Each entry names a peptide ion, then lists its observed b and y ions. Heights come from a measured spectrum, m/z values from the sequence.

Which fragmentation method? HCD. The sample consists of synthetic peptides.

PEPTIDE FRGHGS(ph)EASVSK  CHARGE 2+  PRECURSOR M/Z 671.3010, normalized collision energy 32
-----
147.113: I = 32 <y1>
234.145: I = 100 <y2>
304.177: I = 11 <b2>
333.213: I = 10 <y3>
420.245: I = 14 <y4>
461.682: I = 10 <b8++>
491.282: I = 13 <y5>
498.257: I = 12 <b4>
598.248: I = 10 <b11++>
922.357: I = 14 <b8>
-----

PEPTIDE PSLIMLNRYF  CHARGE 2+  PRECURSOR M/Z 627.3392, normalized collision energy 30
-----
185.092: I = 32 <b2>
298.176: I = 58 <b3>
411.260: I = 15 <b4>
463.268: I = 8 <b8++>
485.251: I = 5 <y3>
542.301: I = 10 <b5>
544.800: I = 2 <b9++>
599.294: I = 22 <y4>
712.378: I = 38 <y5>
843.418: I = 100 <y6>
925.529: I = 5 <b8>
956.502: I = 55 <y7>
1069.586: I = 30 <y8>
1156.618: I = 32 <y9>
-----

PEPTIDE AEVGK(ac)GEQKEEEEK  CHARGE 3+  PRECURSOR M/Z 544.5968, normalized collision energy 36
-----
147.113: I = 20 <y1>
201.087: I = 78 <b2>
276.155: I = 20 <y2>
300.155: I = 2 <b3>
357.177: I = 4 <b4>
396.193: I = 2 <y6++>
405.198: I = 8 <y3>
460.222: I = 2 <y7++>
534.241: I = 11 <y4>
553.254: I = 23 <y9++>
638.307: I = 26 <y10++>
663.283: I = 18 <y5>
666.818: I = 100 <y11++>
716.352: I = 50 <y12++>
780.873: I = 4 <y13++>
791.378: I = 15 <y6>
919.437: I = 11 <y7>
1048.479: I = 6 <y8>
1105.501: I = 45 <y9>
1275.606: I = 2 <y10>
1332.628: I = 3 <y11>
-----

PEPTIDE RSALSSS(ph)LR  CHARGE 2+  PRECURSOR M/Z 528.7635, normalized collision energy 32
-----
175.119: I = 75 <y1>
244.140: I = 9 <b2>
288.203: I = 100 <y2>
315.178: I = 4 <b3>
428.262: I = 10 <b4>
515.294: I = 25 <b5>
602.326: I = 8 <b6>
-----

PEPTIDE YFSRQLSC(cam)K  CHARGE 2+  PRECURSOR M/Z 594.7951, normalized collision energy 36
-----
147.113: I = 66 <y1>
307.143: I = 90 <y2>
311.139: I = 21 <b2>
341.669: I = 8 <b5++>
394.175: I = 53 <y3>
439.729: I = 14 <y7++>
441.727: I = 2 <b7++>
507.260: I = 8 <y4>
513.263: I = 40 <y8++>
554.272: I = 38 <b4>
635.318: I = 4 <y5>
682.331: I = 45 <b5>
791.419: I = 11 <y6>
795.415: I = 42 <b6>
878.451: I = 100 <y7>
882.447: I = 69 <b7>
1025.520: I = 43 <y8>
1042.477: I = 22 <b8>
-----

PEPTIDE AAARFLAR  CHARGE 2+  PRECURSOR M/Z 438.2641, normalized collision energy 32
-----
143.081: I = 52 <b2>
175.119: I = 100 <y1>
214.119: I = 6 <b3>
246.156: I = 15 <y2>
315.690: I = 3 <b6++>
331.708: I = 5 <y5++>
359.240: I = 17 <y3>
367.227: I = 11 <y6++>
370.220: I = 17 <b4>
402.746: I = 7 <y7++>
506.309: I = 59 <y4>
517.288: I = 11 <b5>
630.372: I = 36 <b6>
701.409: I = 53 <b7>
-----

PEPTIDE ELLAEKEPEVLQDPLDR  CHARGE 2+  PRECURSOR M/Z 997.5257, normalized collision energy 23
-----
500.283: I = 100 <y4>
813.435: I = 75 <b7>
1181.616: I = 100 <y10>
1310.659: I = 50 <y11>
1494.769: I = 50 <b13>
-----

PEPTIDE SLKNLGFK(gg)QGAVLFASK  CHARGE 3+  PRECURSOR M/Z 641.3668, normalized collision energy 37
-----
147.113: I = 34 <y1>
201.123: I = 20 <b2>
234.145: I = 74 <y2>
305.182: I = 59 <y3>
329.218: I = 7 <b3>
443.261: I = 40 <b4>
452.250: I = 100 <y4>
556.345: I = 25 <b5>
565.334: I = 54 <y5>
581.833: I = 5 <y10++>
613.367: I = 15 <b6>
655.367: I = 6 <y11++>
664.403: I = 28 <y6>
735.440: I = 17 <y7>
740.420: I = 5 <y13++>
760.435: I = 33 <b7>
792.461: I = 78 <y8>
861.489: I = 7 <y15++>
920.520: I = 31 <y9>
1130.632: I = 4 <b9>
1162.658: I = 7 <y10>
-----

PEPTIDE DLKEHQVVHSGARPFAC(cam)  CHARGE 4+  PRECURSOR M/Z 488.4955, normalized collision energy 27
-----
179.048: I = 100 <y1>
229.118: I = 9 <b2>
250.086: I = 13 <y2>
312.161: I = 6 <b5++>
362.861: I = 5 <b9+++>
376.190: I = 8 <b6++>
391.872: I = 3 <b10+++>
425.725: I = 8 <b7++>
475.259: I = 7 <b8++>
486.592: I = 5 <b13+++>
501.732: I = 8 <y9++>
532.256: I = 4 <y14+++>
543.788: I = 12 <b9++>
551.267: I = 2 <y10++>
567.966: I = 20 <b15+++>
574.955: I = 24 <y15+++>
587.304: I = 3 <b10++>
591.645: I = 34 <b16+++>
600.801: I = 5 <y11++>
612.649: I = 6 <y16+++>
623.315: I = 8 <b5>
650.308: I = 3 <y5>
664.830: I = 5 <y12++>
733.359: I = 6 <y13++>
778.366: I = 11 <y7>
797.881: I = 3 <y14++>
850.442: I = 3 <b7>
851.445: I = 5 <b15++>
865.398: I = 13 <y8>
949.510: I = 4 <b8>
-----

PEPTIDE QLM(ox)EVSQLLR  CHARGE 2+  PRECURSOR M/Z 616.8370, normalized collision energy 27
-----
175.119: I = 12 <y1>
242.150: I = 12 <b2>
288.203: I = 10 <y2>
389.185: I = 4 <b3>
401.287: I = 8 <y3>
496.266: I = 11 <y8++>
518.228: I = 2 <b4>
529.346: I = 10 <y4>
552.808: I = 4 <y9++>
616.378: I = 100 <y5>
715.446: I = 25 <y6>
844.489: I = 28 <y7>
991.524: I = 22 <y8>
1104.608: I = 2 <y9>
-----

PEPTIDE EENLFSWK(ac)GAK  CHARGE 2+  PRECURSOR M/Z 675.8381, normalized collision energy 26
-----
147.113: I = 4 <y1>
218.150: I = 2 <y2>
259.092: I = 11 <b2>
275.171: I = 15 <y3>
373.135: I = 21 <b3>
433.232: I = 1 <y7++>
445.277: I = 11 <y4>
486.219: I = 10 <b4>
489.774: I = 1 <y8++>
546.795: I = 2 <y9++>
631.356: I = 18 <y5>
633.288: I = 3 <b5>
718.388: I = 78 <y6>
720.320: I = 1 <b6>
865.457: I = 100 <y7>
978.541: I = 15 <y8>
1092.584: I = 23 <y9>
-----

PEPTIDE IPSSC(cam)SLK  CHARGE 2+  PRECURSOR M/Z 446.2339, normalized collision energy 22
-----
211.144: I = 5 <b2>
389.692: I = 100 <y7++>
594.292: I = 1 <y5>
681.324: I = 14 <y6>
778.376: I = 24 <y7>
-----

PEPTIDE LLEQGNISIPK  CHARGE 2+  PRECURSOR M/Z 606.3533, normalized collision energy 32
-----
147.113: I = 31 <y1>
227.175: I = 54 <b2>
244.166: I = 100 <y2>
356.218: I = 9 <b3>
357.250: I = 7 <y3>
428.748: I = 3 <y8++>
444.282: I = 19 <y4>
484.277: I = 4 <b4>
549.811: I = 4 <y10++>
557.366: I = 6 <y5>
655.341: I = 3 <b6>
671.409: I = 5 <y6>
728.430: I = 38 <y7>
768.425: I = 4 <b7>
855.457: I = 3 <b8>
856.489: I = 26 <y8>
985.531: I = 45 <y9>
1098.615: I = 7 <y10>
-----